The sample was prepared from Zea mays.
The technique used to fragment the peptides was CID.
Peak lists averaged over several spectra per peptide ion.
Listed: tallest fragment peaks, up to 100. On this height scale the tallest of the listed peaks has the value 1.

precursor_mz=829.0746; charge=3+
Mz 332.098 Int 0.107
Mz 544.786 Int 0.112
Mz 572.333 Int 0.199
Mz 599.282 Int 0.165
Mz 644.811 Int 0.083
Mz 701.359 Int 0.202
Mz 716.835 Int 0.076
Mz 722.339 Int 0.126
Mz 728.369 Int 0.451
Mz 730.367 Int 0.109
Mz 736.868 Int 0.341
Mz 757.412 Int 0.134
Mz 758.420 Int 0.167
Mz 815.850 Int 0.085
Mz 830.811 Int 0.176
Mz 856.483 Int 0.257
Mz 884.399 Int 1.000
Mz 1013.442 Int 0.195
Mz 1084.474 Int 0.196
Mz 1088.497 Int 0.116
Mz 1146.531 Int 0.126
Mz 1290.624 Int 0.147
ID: PVIYVANVTESDLAEPDSN(+0.98)SHVK 0.90
Mods: deamidation on N19
Elemental formula: C108H169N27O40
Explained intensity: 52%
Cleavages seen: 8 of 22
Peaks accounted for: 884.399 y8; 1013.442 y9; 1084.474 y10; 599.282 y11^2+; 1088.497 y20^2+; 572.333 b5; 757.412 b7; 856.483 b8; 332.098 int ESD